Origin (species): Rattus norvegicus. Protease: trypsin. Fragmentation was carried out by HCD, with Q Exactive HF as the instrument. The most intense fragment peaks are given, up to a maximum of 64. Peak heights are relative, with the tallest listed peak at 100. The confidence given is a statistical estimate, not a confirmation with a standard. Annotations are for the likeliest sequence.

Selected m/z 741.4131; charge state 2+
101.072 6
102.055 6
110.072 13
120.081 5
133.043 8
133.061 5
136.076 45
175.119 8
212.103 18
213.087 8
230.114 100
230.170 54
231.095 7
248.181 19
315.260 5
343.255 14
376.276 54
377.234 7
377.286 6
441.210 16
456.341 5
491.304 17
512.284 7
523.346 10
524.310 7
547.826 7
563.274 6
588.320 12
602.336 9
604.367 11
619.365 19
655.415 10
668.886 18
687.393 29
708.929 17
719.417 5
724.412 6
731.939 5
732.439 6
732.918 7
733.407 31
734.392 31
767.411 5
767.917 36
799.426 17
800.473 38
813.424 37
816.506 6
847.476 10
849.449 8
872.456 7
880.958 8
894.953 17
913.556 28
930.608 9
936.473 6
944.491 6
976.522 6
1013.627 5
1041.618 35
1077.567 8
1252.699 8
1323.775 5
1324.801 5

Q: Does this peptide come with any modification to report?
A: Yes. The peptide carries the following: a TMT 6/10/11-plex tag on the N-terminus.

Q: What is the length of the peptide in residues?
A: Peptide length = 11 residues.

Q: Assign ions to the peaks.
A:
- y1 +N, 133.061
- y2 +P, 230.114
- y4 +PN, 441.210
- b3 +(tmt)-QTE, 588.320
- b4 +V, 687.393
- b5 +L, 800.473
- b6 +L, 913.556
- b7 +Q, 1041.618
- y2-H2O, 212.103
- y2-NH3, 213.087
- a7, 1013.627
- Imm-Q, 101.072
- Imm-E, 102.055
- cleaved tag, 230.170

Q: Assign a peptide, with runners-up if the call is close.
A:
  (tmt)-QTEVLLQPNPN (confidence 98%)

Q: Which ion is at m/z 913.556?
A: Ion: b6. m/z: 913.556. Corresponds to the first 6 residues (QTEVLL), charge 1+.

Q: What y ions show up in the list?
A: y1, y2 and y4.

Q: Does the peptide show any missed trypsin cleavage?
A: None.